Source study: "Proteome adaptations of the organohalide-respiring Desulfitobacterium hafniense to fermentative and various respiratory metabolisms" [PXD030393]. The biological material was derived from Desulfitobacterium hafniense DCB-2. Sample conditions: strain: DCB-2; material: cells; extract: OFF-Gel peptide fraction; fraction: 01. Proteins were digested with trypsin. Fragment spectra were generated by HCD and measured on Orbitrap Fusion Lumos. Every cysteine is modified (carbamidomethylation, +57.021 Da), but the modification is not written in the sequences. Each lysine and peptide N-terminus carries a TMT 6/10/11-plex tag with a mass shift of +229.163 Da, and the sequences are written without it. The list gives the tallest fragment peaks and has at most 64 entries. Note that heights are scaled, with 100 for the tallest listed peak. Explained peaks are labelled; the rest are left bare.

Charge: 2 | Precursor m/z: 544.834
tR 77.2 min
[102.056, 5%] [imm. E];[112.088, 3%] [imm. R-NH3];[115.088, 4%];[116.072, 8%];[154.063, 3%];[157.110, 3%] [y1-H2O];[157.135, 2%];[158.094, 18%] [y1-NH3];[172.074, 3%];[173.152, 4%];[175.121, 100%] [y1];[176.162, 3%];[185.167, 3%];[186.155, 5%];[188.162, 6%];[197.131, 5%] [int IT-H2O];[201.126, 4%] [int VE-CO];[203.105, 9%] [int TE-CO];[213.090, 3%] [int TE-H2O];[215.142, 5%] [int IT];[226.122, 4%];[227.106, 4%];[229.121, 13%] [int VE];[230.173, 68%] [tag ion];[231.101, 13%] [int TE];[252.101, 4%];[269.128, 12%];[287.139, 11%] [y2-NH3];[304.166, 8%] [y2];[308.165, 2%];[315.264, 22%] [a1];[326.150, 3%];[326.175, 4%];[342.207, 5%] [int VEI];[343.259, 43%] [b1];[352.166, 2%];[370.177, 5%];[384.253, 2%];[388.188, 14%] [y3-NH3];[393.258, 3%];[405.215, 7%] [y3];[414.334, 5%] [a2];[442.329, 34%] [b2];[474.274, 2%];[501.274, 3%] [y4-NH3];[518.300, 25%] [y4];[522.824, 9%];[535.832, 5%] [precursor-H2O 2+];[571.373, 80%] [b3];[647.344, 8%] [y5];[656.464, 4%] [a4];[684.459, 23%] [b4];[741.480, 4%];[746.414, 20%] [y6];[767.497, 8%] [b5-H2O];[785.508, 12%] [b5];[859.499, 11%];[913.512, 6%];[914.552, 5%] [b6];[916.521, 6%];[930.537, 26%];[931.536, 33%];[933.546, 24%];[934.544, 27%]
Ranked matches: {"LVEITER": "confident"}
Chemical formula: C45[13C]4H86N11[15N]O15
Calculated mass: 1087.6440 Da
Share of listed intensity explained: 72%
Bonds covered: 6 of 6
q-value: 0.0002
Source protein: Small ribosomal subunit protein uS17 (rpsQ, B8G1X5)
Location: 76-82
Measured neutral mass: 1087.653 Da
Stretches of unproven order: none